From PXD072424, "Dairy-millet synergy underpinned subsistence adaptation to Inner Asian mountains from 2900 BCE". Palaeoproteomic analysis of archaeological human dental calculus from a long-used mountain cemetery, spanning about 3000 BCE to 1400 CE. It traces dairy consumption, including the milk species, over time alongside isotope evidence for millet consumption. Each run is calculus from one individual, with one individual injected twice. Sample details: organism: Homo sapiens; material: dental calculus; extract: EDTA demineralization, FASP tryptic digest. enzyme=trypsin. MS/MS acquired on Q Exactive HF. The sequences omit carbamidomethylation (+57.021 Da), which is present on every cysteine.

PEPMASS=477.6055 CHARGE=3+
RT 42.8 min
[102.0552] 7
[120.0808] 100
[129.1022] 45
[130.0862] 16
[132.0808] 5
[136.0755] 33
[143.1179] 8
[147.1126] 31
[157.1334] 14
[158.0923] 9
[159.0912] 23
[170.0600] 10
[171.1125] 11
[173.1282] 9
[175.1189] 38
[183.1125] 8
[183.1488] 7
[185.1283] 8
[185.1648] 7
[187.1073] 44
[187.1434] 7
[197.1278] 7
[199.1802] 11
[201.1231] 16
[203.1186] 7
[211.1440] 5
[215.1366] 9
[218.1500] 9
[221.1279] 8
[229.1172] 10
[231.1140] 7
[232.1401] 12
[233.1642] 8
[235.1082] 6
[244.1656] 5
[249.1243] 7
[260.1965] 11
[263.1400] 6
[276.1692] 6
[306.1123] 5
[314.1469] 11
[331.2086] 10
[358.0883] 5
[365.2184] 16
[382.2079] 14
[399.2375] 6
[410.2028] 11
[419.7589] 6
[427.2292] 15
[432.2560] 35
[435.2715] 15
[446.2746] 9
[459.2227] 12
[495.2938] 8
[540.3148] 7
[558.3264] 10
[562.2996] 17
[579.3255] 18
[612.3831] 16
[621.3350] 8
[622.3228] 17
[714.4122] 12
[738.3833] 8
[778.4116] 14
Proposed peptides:
#1 LGANAILGVSM(ox)AVAK (prob. 99%)
PTMs: oxidation on M11 | Elemental formula: C62H111N17O19S | Theoretical neutral mass: 1429.7963 Da | Bonds covered: 7 of 14 | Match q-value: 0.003 | Neutral mass: 1429.795 Da | Order not shown by the fragments: L1-G2, A3-A5, G8-V9, S10-V13
Interpreted peaks: {"129.1022": "y(1)-H2O", "147.1126": "y(1)", "622.3228": "y(6)", "201.1231": "y(2)-NH3", "130.0862": "y(1)-NH3", "427.2292": "b(5)", "778.4116": "y(8)", "714.4122": "y(8)-CH4SO", "410.2028": "b(5)-NH3", "171.1125": "b(2)", "558.3264": "y(6)-CH4SO", "218.1500": "y(2)", "143.1179": "a(2)", "540.3148": "b(6)", "399.2375": "a(5)"}